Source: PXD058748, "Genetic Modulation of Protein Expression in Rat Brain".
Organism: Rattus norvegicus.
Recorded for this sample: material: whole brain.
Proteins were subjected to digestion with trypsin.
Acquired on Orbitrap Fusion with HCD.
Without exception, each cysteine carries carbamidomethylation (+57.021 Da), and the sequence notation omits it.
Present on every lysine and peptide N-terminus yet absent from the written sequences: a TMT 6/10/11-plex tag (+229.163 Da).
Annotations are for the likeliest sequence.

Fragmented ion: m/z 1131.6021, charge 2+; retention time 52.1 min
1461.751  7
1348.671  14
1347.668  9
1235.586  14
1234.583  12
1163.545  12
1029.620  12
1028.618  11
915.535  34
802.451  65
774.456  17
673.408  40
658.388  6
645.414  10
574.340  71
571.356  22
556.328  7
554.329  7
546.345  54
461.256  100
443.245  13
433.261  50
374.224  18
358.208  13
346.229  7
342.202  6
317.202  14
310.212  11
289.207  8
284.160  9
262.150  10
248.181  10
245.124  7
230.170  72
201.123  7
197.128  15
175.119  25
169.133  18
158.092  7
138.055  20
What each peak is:
175.119  y1 +R
262.150  y2 +S
571.356  y5 +PVL
658.388  y6 +S
1163.545  y12
1234.583  y13 +A
1347.668  y14 +L
317.202  b1 +S
374.224  b2 +G
461.256  b3 +S
574.340  b4 +I
673.408  b5 +V
802.451  b6 +E
915.535  b7 +L
1028.618  b8 +L
158.092  y1-NH3
245.124  y2-NH3
358.208  y3-NH3
554.329  y5-NH3
443.245  b3-H2O
556.328  b4-H2O
289.207  a1
346.229  a2
433.261  a3
546.345  a4
645.414  a5
774.456  a6
169.133  int. PV-CO
197.128  int. PV
201.123  int. SI
284.160  int. SPV
310.212  int. PVL
342.202  int. IVE
230.170  tag ion
1029.620  b8 13C
1235.586  y13 13C
1348.671  y14 13C
Leading candidate: SGSIVELLAGGGSSCSPVLSR
Certainty: near certain
Chemical formula: C92[13C]4H165N26[15N]O33S; Theoretical neutral mass: 2261.1888 Da; Explained intensity: 96%; Backbone bonds with an ion: 13 of 20; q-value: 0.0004; Taxon: Rattus norvegicus; Observed mass: 2261.190 Da; Order not shown by the fragments: G10-C15, P17-L19